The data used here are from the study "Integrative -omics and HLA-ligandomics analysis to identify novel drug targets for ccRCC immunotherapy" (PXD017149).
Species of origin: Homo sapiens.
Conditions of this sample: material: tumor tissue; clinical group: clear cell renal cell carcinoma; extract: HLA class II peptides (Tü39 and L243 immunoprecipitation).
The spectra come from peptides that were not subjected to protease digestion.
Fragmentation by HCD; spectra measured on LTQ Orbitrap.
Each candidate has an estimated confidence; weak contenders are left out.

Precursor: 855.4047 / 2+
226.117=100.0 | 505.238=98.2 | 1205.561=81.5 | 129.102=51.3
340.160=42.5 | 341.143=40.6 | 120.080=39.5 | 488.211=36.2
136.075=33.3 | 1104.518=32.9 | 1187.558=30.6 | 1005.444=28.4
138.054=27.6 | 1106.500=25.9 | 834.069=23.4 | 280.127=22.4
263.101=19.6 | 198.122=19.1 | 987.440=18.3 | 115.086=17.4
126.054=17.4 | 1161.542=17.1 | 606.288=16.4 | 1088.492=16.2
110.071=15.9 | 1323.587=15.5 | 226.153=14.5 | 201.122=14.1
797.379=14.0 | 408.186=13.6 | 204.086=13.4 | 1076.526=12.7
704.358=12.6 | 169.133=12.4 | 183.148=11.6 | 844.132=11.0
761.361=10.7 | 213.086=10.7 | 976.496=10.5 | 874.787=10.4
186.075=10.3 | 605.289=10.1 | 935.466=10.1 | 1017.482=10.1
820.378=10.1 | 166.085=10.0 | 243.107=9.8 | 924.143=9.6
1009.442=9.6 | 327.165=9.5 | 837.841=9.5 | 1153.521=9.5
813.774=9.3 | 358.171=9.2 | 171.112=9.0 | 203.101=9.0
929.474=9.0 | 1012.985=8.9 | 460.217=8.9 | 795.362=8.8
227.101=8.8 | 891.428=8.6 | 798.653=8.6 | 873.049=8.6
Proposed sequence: VPKDYTGEDVTPQNF [confident]
Modified residues: none; Molecular formula: C76H112N18O27; Theoretical neutral mass: 1708.7944 Da; Precursor mass error: +0.2 ppm; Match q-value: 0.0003; Protein match: Legumain (LGMN, Q99538)
Ion assignments: 120.080 imm. F, 136.075 imm. Y, 166.085 y1, 169.133 a2, 198.122 internal PQ-CO, 201.122 internal VT, 226.117 internal PQ, 226.153 internal PK, 243.107 internal QN, 263.101 y2-NH3, 280.127 y2, 327.165 internal TPQ, 340.160 internal PQN, 408.186 y3, 488.211 y4-NH3, 505.238 y4, 605.289 internal PKDYT, 606.288 y5, 704.358 b6, 820.378 y7, 987.440 b9-H2O, 1005.444 b9, 1076.526 a10, 1104.518 b10, 1187.558 b11-H2O, 1205.561 b11